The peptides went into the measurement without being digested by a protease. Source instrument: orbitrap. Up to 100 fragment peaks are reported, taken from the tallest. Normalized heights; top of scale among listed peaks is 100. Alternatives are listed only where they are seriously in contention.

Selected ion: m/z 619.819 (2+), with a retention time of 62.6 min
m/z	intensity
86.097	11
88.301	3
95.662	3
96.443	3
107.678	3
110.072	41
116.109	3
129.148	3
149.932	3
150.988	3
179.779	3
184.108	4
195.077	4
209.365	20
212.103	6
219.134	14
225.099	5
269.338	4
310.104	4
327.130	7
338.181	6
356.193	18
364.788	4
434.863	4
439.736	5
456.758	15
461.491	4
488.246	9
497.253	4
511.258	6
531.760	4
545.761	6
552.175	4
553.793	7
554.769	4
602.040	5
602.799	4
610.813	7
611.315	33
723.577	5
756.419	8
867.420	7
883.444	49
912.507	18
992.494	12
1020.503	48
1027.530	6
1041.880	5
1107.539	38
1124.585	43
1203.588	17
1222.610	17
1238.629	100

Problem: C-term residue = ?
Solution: Leucine or isoleucine, i.e. L/I.

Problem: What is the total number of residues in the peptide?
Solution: A total of 11 residues.

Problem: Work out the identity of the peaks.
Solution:
imm L/I: 86.097
imm H: 110.072
a2: 184.108
b2-NH3: 195.077
b2: 212.103
y2: 219.134
int HS: 225.099
b3-NH3: 310.104
b3: 327.130
y3-H2O: 338.181
y3: 356.193
y8++: 456.758
b10-NH3++: 545.761
y10-H2O++: 553.793
prec-H2O++: 610.813
y6: 756.419
b8: 883.444
y8: 912.507
b9: 1020.503
y9: 1027.530
b10: 1107.539
y10: 1124.585
prec: 1238.629

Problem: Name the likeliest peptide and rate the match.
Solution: NPDGVRIMHSL - confident

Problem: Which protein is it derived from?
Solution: Tetratricopeptide repeat protein 7A (TTC7A, Q9ULT0), residues 775 to 785.

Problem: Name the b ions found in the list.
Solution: b2, b3, b8, b9 and b10.

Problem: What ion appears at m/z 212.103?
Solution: m/z 212.103: b2, the first 2 residues (NP), charge 1+.